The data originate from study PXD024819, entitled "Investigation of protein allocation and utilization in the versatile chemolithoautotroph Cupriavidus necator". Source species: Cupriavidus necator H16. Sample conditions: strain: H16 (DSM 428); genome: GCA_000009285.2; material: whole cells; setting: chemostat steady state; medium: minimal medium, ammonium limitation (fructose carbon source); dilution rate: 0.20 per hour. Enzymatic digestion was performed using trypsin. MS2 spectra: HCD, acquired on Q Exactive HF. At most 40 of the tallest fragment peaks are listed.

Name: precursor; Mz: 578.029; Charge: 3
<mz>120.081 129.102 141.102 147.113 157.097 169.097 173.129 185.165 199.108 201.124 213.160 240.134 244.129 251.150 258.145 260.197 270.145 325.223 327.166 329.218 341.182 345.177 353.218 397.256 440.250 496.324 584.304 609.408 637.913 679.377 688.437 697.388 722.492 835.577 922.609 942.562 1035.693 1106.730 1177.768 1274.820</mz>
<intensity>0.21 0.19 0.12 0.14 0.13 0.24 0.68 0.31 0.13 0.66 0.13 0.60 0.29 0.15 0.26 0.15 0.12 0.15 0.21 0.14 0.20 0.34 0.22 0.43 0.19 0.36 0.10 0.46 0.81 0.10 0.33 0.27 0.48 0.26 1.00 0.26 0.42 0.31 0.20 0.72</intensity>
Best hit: ISGVTPAAISLLLVHLK
Match confidence: 99%
Chemical formula: C81H142N20O21 | Calculated monoisotopic mass: 1731.0658 Da | Matched intensity: 91% | Protein match: tRNA uridine 5-carboxymethylaminomethyl modification enzyme MnmG (mnmG, Q0K5L6) | Protein positions: 614-630 | Precursor neutral mass: 1731.065 Da
Interpreted peaks:
147.113: y1
260.197: y2
397.256: y3
496.324: y4
609.408: y5
722.492: y6
835.577: y7
922.609: y8
1035.693: y9
1106.730: y10
1177.768: y11
1274.820: y12
637.913: y12^2
688.437: y13^2
201.124: b2
258.145: b3
697.388: b8
129.102: y1-18
240.134: b3-18
440.250: b5-18
679.377: b8-18
173.129: a2
141.102: int(PA-28)
157.097: int(GV)
169.097: int(PA)
185.165: int(LV-28)
199.108: int(TP)
213.160: int(LV)
244.129: int(SGV)
251.150: int(HL)
270.145: int(TPA)
341.182: int(TPAA)
345.177: int(SGVT)
353.218: int(PAAI)